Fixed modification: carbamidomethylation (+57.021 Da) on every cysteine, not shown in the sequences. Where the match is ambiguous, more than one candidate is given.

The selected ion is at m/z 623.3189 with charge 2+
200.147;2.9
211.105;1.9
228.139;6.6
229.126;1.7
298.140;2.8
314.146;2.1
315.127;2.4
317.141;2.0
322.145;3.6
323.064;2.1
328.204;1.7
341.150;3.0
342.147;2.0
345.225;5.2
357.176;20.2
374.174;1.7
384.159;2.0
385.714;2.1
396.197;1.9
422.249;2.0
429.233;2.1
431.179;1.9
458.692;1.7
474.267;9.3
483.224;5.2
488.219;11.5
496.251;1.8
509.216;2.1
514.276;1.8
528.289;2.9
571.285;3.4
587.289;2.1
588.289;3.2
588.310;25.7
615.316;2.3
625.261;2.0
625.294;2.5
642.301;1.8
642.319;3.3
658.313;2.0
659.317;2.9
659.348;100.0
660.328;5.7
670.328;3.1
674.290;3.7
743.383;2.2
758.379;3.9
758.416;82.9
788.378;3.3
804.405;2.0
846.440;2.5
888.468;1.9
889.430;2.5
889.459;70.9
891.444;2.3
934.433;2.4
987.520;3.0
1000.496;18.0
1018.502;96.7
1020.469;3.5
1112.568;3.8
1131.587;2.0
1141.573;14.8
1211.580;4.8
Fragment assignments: 211.105 -> b2-NH3, 328.204 -> y3-NH3, 345.225 -> y3, 357.176 -> b3, 374.174 -> int(IEM), 474.267 -> y4, 488.219 -> b4, 571.285 -> y5-NH3, 587.289 -> b5, 588.310 -> y5, 642.319 -> y6-NH3, 659.348 -> y6, 758.416 -> y7, 889.459 -> y8, 1000.496 -> y9-H2O, 1018.502 -> y9, 1131.587 -> y10
Shortlist:
- NIEMVANEIGR (prob. 0.99)
Mods: none
Chemical formula: C51H88N16O18S
Bond coverage: 8 of 10
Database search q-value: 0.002
Observed mass: 1244.623 Da

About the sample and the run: Proteins were digested with trypsin. MS/MS acquired on timsTOF Pro.